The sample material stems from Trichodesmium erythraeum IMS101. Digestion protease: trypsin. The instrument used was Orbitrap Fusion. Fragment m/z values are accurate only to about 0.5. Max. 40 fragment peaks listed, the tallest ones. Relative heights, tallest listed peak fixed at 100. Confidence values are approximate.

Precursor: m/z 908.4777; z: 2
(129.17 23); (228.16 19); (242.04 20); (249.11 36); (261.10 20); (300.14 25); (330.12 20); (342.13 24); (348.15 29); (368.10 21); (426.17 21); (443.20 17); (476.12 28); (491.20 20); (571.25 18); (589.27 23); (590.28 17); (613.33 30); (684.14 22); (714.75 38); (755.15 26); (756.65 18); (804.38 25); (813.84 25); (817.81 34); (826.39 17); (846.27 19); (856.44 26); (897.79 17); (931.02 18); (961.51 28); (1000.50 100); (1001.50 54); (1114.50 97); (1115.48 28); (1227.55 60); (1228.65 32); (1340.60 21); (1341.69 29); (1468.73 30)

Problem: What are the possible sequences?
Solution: M(ox)TVQLINPVAIEQGMR
Assignment confidence: near certain, 99%

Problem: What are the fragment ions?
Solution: {"b2": 249.11, "b3-H2O": 330.12, "b3": 348.15, "y8-H2O++": 443.20, "b4": 476.12, "y4": 491.20, "b5-H2O": 571.25, "b5": 589.27, "y7": 804.38, "y9": 1000.50, "y9 M+1": 1001.50, "y10": 1114.50, "y10 M+1": 1115.48, "y11": 1227.55, "y11 M+1": 1228.65, "y12": 1340.60, "y13": 1468.73}

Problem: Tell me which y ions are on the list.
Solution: y4, y7, y9, y10, y11, y12 and y13.

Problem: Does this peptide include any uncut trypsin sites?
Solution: The peptide contains none.